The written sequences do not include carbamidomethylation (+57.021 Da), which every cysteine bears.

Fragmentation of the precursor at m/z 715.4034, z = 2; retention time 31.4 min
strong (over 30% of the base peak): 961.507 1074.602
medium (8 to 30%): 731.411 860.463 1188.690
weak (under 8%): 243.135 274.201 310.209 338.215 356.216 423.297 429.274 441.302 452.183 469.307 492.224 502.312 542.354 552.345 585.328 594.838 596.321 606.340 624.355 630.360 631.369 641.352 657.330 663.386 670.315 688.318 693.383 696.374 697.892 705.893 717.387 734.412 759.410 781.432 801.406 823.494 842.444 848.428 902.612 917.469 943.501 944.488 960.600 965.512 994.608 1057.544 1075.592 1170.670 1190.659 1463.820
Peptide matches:
* ELLITETQEVVR	99%
PTMs: none | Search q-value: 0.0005 | Organism: Mus musculus | Neutral mass: 1428.792 Da | Order taken from the database: E1-L2, Q8-E9, V10-R12
Interpreted peaks:
243.135 b2
338.215 b3-H2O
356.216 b3
469.307 b4
552.345 b5-H2O
585.328 y10-H2O++
630.360 y5
731.411 y6
842.444 y7-H2O
860.463 y7
943.501 y8-H2O
944.488 y8-NH3
961.507 y8
1057.544 b9
1074.602 y9

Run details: The sample was obtained from Mus musculus. The study asks how protein neddylation (NEDD8 conjugation, dependent on NAE1) shapes CD8+ T-cell anti-tumor function. Proteomes of activated NAE1-knockout CD8+ T cells and of CD8+ T cells treated with the neddylation inhibitor MLN4924 were compared with controls, and NEDD8 interactors were examined. Enzymatic digestion was performed using trypsin. The measurements were made on timsTOF Pro.